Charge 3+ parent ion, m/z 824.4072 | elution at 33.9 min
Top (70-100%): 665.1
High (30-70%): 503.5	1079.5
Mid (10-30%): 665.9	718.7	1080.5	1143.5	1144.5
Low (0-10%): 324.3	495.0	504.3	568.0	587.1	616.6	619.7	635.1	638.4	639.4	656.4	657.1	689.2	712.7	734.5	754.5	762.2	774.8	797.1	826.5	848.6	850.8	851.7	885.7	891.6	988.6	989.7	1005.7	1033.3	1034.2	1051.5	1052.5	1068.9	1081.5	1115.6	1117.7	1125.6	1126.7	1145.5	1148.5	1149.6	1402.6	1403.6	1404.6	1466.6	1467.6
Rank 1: [+42.0106]-M[+15.9949]EAPERAGGGEPPEPGGRPVLGPR
Confidence in the match: 0.90
Molecular formula: C104H167N33O35S
Calculated monoisotopic mass: 2470.2023 Da
Precursor mass error: -1.0 ppm
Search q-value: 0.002
Protein: Proteasome activator complex subunit 4 (Psme4, A0A0G2KAX0)
Neutral mass: 2470.200 Da
Residues the ladder does not order: M1-E2, A3-E5, A7-E11, P12-E14, P15-R18, P19-R24
Identified fragments:
  665.1 y13++
  503.5 y10++
  718.7 y22+++
  1143.5 b11+
  1144.5 b11+ iso1
  638.4 y6+
  988.6 y10-NH3+
  619.7 y19+++
  1466.6 b14+
  989.7 y10-NH3+ iso1
  850.8 y18++
  639.4 y6+ iso1
  1467.6 b14+ iso1

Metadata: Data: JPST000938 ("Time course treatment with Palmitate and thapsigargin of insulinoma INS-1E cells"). The sample analysed here came from Rattus rattus. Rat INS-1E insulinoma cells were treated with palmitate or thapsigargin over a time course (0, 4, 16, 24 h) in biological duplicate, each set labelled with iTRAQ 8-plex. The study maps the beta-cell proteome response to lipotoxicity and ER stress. Recorded for this sample: material: INS-1E insulinoma cells; strain: INS-1E. The protein sample was treated with trypsin for digestion. For these measurements the instrument was LTQ Orbitrap Velos and fragmentation was done by CID. Fragment m/z values are accurate only to about 0.5.